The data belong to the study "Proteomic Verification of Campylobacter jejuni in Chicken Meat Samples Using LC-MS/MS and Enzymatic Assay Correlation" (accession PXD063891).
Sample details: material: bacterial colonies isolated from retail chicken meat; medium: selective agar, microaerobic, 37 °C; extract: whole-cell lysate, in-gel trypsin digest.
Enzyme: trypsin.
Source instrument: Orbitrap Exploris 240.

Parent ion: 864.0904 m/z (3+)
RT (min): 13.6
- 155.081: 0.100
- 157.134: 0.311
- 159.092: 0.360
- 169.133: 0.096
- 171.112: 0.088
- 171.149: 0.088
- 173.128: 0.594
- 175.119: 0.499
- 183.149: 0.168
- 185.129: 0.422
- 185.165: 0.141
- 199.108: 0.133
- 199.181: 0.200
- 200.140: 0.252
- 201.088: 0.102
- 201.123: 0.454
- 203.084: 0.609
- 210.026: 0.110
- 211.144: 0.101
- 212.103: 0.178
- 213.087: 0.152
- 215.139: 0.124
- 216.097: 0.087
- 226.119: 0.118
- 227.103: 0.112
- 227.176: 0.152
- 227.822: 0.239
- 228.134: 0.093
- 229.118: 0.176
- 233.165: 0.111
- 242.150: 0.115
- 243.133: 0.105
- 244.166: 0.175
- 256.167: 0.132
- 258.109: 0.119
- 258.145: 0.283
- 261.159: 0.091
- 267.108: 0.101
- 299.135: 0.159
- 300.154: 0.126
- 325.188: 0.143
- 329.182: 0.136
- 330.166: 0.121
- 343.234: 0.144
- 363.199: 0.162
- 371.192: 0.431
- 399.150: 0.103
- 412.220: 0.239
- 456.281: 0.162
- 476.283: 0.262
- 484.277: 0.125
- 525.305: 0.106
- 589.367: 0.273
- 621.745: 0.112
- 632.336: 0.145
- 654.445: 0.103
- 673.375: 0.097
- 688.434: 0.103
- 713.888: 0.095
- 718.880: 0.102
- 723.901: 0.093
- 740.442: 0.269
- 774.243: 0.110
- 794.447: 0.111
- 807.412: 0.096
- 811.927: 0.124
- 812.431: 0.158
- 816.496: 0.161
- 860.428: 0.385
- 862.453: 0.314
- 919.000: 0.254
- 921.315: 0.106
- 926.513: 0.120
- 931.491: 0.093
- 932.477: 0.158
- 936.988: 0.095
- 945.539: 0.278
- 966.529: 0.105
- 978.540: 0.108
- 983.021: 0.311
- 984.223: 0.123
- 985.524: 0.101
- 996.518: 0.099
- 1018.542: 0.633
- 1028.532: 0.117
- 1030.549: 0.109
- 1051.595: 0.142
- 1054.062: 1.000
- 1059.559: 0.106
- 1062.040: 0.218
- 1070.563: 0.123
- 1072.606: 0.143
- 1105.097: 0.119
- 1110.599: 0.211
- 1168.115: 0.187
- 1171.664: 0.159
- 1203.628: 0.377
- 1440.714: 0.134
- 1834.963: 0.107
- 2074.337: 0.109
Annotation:
| m/z | ion |
|---|---|
| 175.119 | y1 |
| 299.135 | b3 |
| 363.199 | y3 |
| 412.220 | b4 |
| 476.283 | y4 |
| 525.305 | b5 |
| 589.367 | y5 |
| 688.434 | y6 |
| 816.496 | y7 |
| 945.539 | y8 |
Peptide matches: {"SPNIIFPDSDDEDTVEQVLLSTR": 0.90}
PTMs: none
Elemental formula: C111H176N28O43
Mass error: +1.8 ppm
Bonds covered: 10 of 22
Measured neutral mass: 2589.249 Da
Order not fixed by the main ion series: S1-N3, F6-V15, S21-T22